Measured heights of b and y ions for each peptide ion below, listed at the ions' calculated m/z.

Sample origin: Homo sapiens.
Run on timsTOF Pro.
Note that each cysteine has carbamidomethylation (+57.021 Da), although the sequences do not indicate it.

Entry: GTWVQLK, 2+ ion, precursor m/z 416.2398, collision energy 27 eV
<pre>
260.197  87 = y2
388.255  61 = y3
487.324  100 = y4
673.403  51 = y5
774.451  43 = y6
</pre>

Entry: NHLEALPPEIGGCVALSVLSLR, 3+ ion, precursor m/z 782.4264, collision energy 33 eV
<pre>
375.235  53 = y3
488.319  54 = y4
494.236  59 = b4
559.324  14 = y10++
565.273  61 = b5
587.388  6 = y5
674.420  100 = y6
678.357  90 = b6
744.369  57 = b14++
779.888  71 = b15++
787.504  74 = y7
858.541  61 = y8
957.609  40 = y9
986.022  65 = b19++
1114.589  45 = b10
1117.640  30 = y10
1171.611  72 = b11
1174.661  21 = y11
1231.683  40 = y12
</pre>

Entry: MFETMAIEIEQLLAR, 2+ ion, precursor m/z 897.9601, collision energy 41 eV
<pre>
408.159  49 = b3
472.324  45 = y4
509.206  45 = b4
640.247  52 = b5
711.284  53 = b6
953.411  45 = b8
971.552  100 = y8
1066.495  55 = b9
1084.636  54 = y9
1155.673  45 = y10
1286.714  27 = y11
1387.761  17 = y12
</pre>

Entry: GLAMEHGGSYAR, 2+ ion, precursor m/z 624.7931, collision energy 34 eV
<pre>
553.273  56 = y5
610.294  91 = y6
639.292  43 = b6
696.313  62 = b7
747.353  82 = y7
840.367  66 = b9
876.396  100 = y8
1007.436  29 = y9
</pre>

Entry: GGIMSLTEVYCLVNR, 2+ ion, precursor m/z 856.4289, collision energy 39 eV
<pre>
359.175  100 = b4
501.314  70 = y4
661.345  91 = y5
824.408  93 = y6
888.450  41 = b9
923.477  33 = y7
1051.513  71 = b10
1052.519  45 = y8
1153.567  34 = y9
1266.651  48 = y10
1484.724  8 = y12
</pre>

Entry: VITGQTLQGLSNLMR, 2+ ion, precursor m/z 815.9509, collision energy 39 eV
<pre>
499.287  59 = b5
533.286  76 = y4
600.335  85 = b6
620.318  47 = y5
713.419  53 = b7
733.403  29 = y6
790.424  100 = y7
841.478  50 = b8
898.499  53 = b9
918.483  32 = y8
1031.567  26 = y9
1132.614  22 = y10
1317.694  55 = y12
1418.742  37 = y13
</pre>

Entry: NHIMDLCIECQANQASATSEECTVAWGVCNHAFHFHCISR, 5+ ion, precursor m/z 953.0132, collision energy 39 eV
<pre>
442.691  48 = b7++
499.233  41 = b8++
563.755  69 = b9++
611.261  41 = b5
643.770  50 = b10++
672.325  32 = y5
707.799  53 = b11++
724.345  41 = b6
743.318  66 = b12++
800.339  72 = b13++
864.369  64 = b14++
871.394  57 = y14++
884.375  79 = b7
899.887  47 = b15++
943.403  47 = b16++
956.452  31 = y7
964.433  100 = y15++
997.459  33 = b8
999.952  53 = y16++
1103.520  21 = y8
1126.502  61 = b9
1174.557  52 = y9
1180.025  54 = y19++
1286.533  6 = b10
1414.591  50 = b11
1482.142  32 = y25++
1485.628  19 = b12
1517.661  40 = y26++
</pre>

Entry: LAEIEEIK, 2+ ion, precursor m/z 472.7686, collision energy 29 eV
<pre>
260.197  98 = y2
314.171  52 = b3
389.239  41 = y3
518.282  81 = y4
631.366  57 = y5
685.340  23 = b6
760.409  100 = y6
831.446  72 = y7
</pre>

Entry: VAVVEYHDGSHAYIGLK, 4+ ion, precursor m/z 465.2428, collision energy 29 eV
<pre>
317.218  71 = y3
430.302  47 = y4
593.366  47 = y5
599.304  100 = y11++
661.356  44 = b6
664.403  32 = y6
680.836  45 = y12++
714.831  28 = b13++
794.891  5 = y14++
801.462  48 = y7
888.494  29 = y8
945.515  47 = y9
1060.542  17 = y10
1197.601  5 = y11
</pre>

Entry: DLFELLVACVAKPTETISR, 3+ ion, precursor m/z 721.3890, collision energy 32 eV
<pre>
631.332  81 = y11++
716.385  92 = y13++
772.927  72 = y14++
803.426  85 = y7
829.469  92 = y15++
830.466  46 = b7
893.990  77 = y16++
967.524  100 = y17++
1101.626  30 = y10
</pre>

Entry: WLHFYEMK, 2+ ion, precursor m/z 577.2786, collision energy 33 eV
<pre>
278.153  100 = y2
407.196  58 = y3
437.230  45 = b3
570.259  36 = y4
584.298  39 = b4
717.328  34 = y5
747.361  70 = b5
854.387  72 = y6
876.404  41 = b6
967.471  20 = y7
</pre>